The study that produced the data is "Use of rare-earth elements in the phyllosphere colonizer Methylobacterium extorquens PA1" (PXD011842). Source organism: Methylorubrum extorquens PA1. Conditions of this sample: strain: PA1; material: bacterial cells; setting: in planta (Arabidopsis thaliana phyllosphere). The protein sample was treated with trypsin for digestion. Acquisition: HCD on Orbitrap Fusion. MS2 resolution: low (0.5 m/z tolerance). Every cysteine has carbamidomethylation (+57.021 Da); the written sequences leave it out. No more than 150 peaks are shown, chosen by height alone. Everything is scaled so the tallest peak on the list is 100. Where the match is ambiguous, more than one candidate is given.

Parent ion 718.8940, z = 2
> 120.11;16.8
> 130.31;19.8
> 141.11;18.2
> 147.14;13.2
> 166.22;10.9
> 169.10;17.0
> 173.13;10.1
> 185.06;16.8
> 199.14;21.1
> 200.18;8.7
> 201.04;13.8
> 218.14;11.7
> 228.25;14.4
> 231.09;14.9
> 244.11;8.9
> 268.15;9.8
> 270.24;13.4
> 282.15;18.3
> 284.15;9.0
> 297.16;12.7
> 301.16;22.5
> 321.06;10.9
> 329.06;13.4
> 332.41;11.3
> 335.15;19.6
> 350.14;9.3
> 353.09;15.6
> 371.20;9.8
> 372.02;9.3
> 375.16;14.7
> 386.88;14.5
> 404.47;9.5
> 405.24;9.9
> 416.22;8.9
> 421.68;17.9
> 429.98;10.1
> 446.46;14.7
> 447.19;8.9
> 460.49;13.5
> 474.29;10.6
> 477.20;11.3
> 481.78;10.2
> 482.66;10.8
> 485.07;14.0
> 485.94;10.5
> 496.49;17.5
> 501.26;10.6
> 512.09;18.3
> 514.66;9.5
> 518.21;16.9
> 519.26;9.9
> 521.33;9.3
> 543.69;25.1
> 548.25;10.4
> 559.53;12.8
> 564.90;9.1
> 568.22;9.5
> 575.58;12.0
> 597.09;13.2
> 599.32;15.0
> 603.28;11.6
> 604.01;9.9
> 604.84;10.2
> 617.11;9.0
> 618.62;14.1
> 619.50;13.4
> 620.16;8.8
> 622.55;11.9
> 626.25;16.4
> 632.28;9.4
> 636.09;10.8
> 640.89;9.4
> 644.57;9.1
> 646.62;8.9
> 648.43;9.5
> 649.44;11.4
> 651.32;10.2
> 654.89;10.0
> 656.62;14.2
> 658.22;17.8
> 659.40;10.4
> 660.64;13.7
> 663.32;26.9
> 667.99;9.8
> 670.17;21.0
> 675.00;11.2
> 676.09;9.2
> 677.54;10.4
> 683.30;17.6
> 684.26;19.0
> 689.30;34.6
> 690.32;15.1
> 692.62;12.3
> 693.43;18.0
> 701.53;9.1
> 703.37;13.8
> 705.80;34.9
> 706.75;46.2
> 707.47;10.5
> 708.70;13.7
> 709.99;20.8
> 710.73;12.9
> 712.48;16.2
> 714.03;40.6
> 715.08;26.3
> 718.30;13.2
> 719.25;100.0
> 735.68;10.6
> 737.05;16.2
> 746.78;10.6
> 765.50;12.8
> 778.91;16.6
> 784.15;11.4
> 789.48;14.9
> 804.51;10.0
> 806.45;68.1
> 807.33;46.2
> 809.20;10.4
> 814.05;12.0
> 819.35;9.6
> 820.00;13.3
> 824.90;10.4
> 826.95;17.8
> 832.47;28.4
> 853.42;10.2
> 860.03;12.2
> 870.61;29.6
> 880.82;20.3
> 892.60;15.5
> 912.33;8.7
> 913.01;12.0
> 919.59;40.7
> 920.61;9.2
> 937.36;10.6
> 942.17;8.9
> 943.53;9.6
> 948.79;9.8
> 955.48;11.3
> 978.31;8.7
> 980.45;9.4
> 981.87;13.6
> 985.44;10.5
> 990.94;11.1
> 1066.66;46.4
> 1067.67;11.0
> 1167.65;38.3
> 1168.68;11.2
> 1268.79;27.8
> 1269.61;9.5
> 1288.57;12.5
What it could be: {"APTTFIFNVEVAK": "near certain, 99%"}
Modified residues: none
Calculated mass: 1435.7711 Da
Backbone bonds with an ion: 10 of 12
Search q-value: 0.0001
Measured neutral mass: 1435.773 Da
Order taken from the database: A1-P2, E10-V11
What each peak is:
147.14	y1+
218.14	y2+
446.46	y4+
659.40	y6+
806.45	y7+
919.59	y8+
1066.66	y9+
1167.65	y10+
1268.79	y11+
169.10	b2+
270.24	b3+
371.20	b4+
892.60	b8+
789.48	y7-NH3+
141.11	a2+
709.99	p-H2O++
120.11	F immonium
920.61	y8+ M+1
1067.67	y9+ M+1
1168.68	y10+ M+1
1269.61	y11+ M+1